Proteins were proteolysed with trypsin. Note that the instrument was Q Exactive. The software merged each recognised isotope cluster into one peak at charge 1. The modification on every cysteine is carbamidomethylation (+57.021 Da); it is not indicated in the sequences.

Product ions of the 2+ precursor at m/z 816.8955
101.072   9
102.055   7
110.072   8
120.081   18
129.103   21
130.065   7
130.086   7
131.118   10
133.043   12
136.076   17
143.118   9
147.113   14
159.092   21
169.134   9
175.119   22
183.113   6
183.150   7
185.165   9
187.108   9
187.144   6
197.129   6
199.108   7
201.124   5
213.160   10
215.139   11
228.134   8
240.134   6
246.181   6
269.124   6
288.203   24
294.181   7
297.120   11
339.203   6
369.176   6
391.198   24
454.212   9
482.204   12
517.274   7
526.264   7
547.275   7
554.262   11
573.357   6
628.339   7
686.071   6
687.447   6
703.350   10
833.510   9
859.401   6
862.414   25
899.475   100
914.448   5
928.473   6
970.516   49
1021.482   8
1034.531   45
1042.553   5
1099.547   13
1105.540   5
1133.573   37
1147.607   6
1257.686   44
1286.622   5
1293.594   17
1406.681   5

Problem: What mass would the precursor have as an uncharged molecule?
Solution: The m/z less the proton mass (1.00728), all multiplied by 2, is 1631.776 Da.

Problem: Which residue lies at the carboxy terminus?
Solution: Arginine, R.

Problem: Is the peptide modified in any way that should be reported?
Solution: No reportable modification.

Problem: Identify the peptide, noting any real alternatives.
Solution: EPLCYAPVWNDLR (confidence 0.99)

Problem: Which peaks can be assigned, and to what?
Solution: 102.06: a1 | 133.04: immonium C(cam) | 136.08: immonium Y | 159.09: immonium W | 175.12: y1 | 199.11: a2 | 288.20: y2 | 482.20: b4-H2O | 517.27: y4 | 703.35: y5 | 899.48: y7 | 970.52: y8 | 1133.57: y9 | 1293.59: y10 | 1406.68: y11

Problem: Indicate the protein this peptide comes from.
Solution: Glycerol kinase, glycosomal (GK, Q9NJP9), residues 96 to 108.